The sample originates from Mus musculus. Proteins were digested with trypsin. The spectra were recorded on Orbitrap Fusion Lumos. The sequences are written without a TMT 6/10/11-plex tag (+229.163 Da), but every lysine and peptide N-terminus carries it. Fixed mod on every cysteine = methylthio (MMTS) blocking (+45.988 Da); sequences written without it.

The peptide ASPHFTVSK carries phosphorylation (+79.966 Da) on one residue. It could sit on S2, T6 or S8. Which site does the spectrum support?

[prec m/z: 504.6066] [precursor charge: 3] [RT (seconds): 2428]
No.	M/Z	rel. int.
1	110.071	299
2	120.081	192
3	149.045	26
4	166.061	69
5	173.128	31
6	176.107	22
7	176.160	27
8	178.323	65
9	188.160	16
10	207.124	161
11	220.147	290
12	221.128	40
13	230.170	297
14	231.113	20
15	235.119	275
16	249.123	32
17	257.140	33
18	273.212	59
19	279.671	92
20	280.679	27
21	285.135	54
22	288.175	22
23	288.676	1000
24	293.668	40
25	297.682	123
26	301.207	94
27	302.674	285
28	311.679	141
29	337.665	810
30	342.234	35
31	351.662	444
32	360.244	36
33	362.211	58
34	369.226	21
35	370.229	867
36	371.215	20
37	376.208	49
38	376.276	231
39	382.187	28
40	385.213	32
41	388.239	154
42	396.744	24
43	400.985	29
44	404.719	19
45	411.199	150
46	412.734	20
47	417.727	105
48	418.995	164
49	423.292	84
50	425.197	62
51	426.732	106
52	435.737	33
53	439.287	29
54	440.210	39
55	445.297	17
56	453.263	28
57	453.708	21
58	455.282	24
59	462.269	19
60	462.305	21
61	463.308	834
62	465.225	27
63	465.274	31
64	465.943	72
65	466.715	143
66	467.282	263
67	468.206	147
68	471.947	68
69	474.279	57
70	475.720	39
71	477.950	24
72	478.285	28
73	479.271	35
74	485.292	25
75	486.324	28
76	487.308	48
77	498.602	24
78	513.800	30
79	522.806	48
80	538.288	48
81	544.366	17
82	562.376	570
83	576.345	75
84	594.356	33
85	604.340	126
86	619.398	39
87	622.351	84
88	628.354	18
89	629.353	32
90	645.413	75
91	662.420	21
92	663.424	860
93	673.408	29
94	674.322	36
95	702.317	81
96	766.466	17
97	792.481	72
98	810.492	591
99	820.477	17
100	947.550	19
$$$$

Supporting ion data: b4(2+) at 351.662, y4 at 663.424 and y5 at 810.492. Fit: S2, not T6. The observation of y2 at 463.308, y4 at 663.424 and y5 at 810.492 is consistent with S2 and inconsistent with S8. S2 is the modified position, so the peptide reads AS(+79.97)PHFTVSK.

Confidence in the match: 99%
Peaks accounted for: 376.276 = y1, 463.308 = y2, 562.376 = y3, 663.424 = y4, 810.492 = y5, 947.550 = y6, 474.279 = y6(2+), 522.806 = y7(2+), 301.207 = b1, 468.206 = b2, 702.317 = b4, 351.662 = b4(2+), 425.197 = b5(2+), 475.720 = b6(2+), 445.297 = y2-18, 544.366 = y3-18, 645.413 = y4-18, 792.481 = y5-18, 396.744 = y5-18(2+), 465.274 = y6-18(2+), 513.800 = y7-18(2+), 370.229 = b2-98, 467.282 = b3-98, 604.340 = b4-98, 302.674 = b4-98(2+), 376.208 = b5-98(2+), 426.732 = b6-98(2+), 466.715 = b6-18(2+), 273.212 = a1, 440.210 = a2, 674.322 = a4, 471.947 = p-98(3+), 498.602 = p-18(3+), 207.124 = int PH-28, 221.128 = int FT-28, 231.113 = int FT-18, 235.119 = int PH, 249.123 = int FT, 257.140 = int HF-28, 285.135 = int HF, 382.187 = int PHF, 110.071 = immonium H, 120.081 = immonium F, 230.170 = intact tag